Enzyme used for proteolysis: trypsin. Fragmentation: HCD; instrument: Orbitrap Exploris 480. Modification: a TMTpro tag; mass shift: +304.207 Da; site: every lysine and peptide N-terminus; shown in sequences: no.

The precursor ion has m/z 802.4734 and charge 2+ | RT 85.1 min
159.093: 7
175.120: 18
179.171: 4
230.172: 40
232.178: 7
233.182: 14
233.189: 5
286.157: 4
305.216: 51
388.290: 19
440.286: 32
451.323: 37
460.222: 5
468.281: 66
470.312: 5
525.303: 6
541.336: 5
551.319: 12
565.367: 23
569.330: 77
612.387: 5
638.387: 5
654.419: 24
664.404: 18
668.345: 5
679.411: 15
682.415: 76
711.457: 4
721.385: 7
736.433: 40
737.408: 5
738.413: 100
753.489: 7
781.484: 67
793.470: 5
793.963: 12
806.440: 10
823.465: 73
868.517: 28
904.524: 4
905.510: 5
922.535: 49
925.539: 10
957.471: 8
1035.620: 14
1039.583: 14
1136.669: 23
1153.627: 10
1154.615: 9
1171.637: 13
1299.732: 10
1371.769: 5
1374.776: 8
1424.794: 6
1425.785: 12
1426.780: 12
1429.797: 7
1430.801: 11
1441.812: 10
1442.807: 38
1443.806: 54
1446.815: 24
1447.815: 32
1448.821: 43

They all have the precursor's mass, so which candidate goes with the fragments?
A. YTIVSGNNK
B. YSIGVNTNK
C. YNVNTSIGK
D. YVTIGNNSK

A: YTIVSGNNK. For the b and y ions, the match counts are 16 for A, 6 for B, 4 for C and 6 for D.

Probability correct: 0.99
Identified fragments:
y1	451.323
y2	565.367
y3	679.411
y4	736.433
y5	823.465
y6	922.535
y7	1035.620
y8	1136.669
b1	468.281
b2	569.330
b3	682.415
b4	781.484
b5	868.517
b6	925.539
b7	1039.583
b8	1153.627
y5-NH3	806.440
y6-H2O	904.524
y6-NH3	905.510
b2-H2O	551.319
b3-H2O	664.404
a1	440.286
a2	541.336
a3	654.419
a4	753.489
precursor-H2O++	793.470
precursor-NH3++	793.963
intact tag	305.216